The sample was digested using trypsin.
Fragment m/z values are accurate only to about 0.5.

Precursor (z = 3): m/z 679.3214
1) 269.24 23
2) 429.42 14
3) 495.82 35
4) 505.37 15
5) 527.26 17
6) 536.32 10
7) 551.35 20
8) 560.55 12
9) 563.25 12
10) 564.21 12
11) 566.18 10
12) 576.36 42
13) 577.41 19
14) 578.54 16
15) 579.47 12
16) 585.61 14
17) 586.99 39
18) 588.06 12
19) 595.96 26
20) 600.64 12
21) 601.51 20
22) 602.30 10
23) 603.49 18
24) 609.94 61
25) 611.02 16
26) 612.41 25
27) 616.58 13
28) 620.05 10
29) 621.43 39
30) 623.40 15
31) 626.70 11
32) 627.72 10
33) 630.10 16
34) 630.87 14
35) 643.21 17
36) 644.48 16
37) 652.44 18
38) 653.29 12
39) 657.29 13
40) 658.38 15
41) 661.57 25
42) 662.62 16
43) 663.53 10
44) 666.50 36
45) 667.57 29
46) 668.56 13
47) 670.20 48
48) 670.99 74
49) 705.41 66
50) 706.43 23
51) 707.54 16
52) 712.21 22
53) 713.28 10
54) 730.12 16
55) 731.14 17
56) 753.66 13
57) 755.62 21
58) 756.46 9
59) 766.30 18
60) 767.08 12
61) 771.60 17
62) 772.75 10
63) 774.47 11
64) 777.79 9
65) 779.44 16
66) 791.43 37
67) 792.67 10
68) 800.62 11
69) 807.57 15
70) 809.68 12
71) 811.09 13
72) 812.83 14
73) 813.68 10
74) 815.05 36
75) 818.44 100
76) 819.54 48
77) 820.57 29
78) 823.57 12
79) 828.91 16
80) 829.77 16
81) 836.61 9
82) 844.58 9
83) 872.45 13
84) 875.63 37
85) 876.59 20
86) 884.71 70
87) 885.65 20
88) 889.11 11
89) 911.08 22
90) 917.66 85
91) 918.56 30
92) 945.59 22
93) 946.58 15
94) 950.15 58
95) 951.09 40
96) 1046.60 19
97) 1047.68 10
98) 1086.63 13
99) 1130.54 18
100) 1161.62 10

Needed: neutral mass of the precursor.
That works out to 2034.942 Da: (m/z − 1.00728) × 3.

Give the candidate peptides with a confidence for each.
HMEEGKYDEILEAC(cam)ALK
Match probability: 0.98

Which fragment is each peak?
269.24 (b2), 495.82 (b8++), 527.26 (b4), 560.55 (b9++), 566.18 (b5-H2O), 712.21 (b6), 713.28 (b6 M+1), 755.62 (y13++), 884.71 (y15++), 889.11 (b15++), 917.66 (y8), 918.56 (y8 M+1), 945.59 (b16++), 950.15 (y16++), 1046.60 (y9), 1047.68 (y9 M+1), 1161.62 (y10)

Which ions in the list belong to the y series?
y8, y9, y10, y13, y15 and y16.

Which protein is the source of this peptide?
ABC-type glutathione-S-conjugate transporter (A0A8W8KS48), residues 747 to 763.

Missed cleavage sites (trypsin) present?
Number missed: 1, directly after K6.